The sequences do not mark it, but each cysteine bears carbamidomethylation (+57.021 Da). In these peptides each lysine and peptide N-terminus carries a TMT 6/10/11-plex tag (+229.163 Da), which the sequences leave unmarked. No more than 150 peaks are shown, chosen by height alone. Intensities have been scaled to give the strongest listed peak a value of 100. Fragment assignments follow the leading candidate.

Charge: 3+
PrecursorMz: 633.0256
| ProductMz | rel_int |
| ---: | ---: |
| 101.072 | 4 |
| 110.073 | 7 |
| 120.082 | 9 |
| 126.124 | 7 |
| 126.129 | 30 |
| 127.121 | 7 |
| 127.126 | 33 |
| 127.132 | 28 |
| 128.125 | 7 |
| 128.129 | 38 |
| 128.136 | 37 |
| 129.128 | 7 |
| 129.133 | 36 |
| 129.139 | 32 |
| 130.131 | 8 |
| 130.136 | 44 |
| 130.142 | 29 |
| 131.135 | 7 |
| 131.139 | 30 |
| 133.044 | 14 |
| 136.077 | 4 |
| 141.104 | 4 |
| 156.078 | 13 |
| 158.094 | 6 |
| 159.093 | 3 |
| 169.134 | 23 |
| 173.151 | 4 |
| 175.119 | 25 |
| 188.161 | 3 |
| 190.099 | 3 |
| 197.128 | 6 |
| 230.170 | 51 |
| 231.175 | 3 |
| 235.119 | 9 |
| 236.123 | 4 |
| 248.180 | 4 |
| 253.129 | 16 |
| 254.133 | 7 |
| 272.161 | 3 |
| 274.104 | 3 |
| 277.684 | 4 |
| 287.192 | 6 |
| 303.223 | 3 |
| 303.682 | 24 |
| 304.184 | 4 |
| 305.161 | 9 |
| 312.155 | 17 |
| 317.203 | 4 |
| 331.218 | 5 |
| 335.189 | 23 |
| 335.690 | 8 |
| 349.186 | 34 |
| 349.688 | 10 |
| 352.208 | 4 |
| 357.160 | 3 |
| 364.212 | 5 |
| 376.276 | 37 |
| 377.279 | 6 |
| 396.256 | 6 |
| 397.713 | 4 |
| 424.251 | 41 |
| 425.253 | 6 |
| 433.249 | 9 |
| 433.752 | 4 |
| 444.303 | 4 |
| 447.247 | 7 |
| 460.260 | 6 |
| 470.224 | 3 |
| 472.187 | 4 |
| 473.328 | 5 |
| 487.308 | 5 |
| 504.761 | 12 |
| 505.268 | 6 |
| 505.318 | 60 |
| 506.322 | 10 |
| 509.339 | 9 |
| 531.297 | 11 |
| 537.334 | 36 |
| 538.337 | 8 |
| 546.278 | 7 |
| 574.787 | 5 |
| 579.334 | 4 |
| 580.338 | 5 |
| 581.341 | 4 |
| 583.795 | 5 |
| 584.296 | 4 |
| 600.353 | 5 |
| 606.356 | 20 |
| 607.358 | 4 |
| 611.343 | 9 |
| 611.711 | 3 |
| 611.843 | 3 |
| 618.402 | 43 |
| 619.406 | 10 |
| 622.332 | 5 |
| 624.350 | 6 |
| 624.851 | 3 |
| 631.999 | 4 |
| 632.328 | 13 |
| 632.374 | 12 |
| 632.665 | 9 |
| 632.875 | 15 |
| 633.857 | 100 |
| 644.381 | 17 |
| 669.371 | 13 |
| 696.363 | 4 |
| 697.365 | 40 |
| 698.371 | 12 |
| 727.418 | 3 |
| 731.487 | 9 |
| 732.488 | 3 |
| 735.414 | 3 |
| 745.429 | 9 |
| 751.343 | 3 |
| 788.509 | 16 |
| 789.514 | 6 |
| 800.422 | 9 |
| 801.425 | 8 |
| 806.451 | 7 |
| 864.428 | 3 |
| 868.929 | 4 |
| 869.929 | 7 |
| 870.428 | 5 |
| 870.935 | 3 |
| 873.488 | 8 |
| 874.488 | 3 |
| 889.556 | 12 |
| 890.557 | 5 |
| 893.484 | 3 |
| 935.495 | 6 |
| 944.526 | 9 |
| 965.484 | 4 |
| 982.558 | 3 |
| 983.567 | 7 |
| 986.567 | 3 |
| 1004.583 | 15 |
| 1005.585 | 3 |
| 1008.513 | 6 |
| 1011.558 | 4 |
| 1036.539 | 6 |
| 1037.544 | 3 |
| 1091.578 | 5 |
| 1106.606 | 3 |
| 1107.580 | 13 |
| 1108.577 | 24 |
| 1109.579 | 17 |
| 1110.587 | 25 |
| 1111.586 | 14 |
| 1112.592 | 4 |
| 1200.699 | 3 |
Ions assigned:
y1 376.276
y2 505.318
y3 618.402
y4 731.487
y5 788.509
y6 889.556
y7 1004.583
y9 1200.699
b1 287.192
b2 424.251
b3 537.334
b4 697.365
b4++ 349.186
b5++ 397.713
b6 893.484
b6++ 447.247
b7 1008.513
b7++ 504.761
b9++ 583.795
y2-H2O 487.308
y7-H2O 986.567
b8-H2O++ 546.278
b9-H2O++ 574.787
a2 396.256
a3 509.339
a4 669.371
internal PV-CO 169.134
internal PV 197.128
internal TGL 272.161
internal DTG 274.104
internal PVD 312.155
internal CPV 357.160
internal PVDTG 470.224
internal CPVD 472.187
immonium H 110.073
immonium C(cam) 133.044
whole tag 230.170
reporter ion 126.124
reporter ion 126.129
reporter ion 127.121
reporter ion 127.126
reporter ion 127.132
reporter ion 128.125
reporter ion 128.129
reporter ion 128.136
reporter ion 129.128
reporter ion 129.133
reporter ion 129.139
reporter ion 130.131
reporter ion 130.136
reporter ion 130.142
reporter ion 131.135
reporter ion 131.139
whole tag isotope 231.175
b4++ isotope 349.688
y1 isotope 377.279
b2 isotope 425.253
y2 isotope 506.322
b3 isotope 538.337
b9++ isotope 584.296
y3 isotope 619.406
b4 isotope 698.371
y4 isotope 732.488
y5 isotope 789.514
y6 isotope 890.557
y7 isotope 1005.585
Best match: GHLCPVDTGLIEK
Est. probability: 0.99
Other possibilities: -
Modifications: only the fixed ones
Theoretical neutral mass: 1896.0545 Da
Precursor mass error: +0.3 ppm
Share of listed intensity explained: 59%
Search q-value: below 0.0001
Source protein: DNA (cytosine-5)-methyltransferase 1 (Dnmt1, Q9Z330)
Organism: Rattus norvegicus
Observed mass: 1896.055 Da
Order taken from the database: none

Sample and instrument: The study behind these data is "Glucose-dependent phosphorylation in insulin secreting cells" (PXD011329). Origin (species): Rattus norvegicus. Sample details: strain: INS-1E; material: cell lysate; medium: Krebs-Ringer bicarbonate HEPES buffer; multiplexed conditions: high glucose 16.7 mM and low glucose 2.5 mM at 5, 30 and 60 min. Digest: trypsin. What were the spectra measured on? LTQ Orbitrap Elite.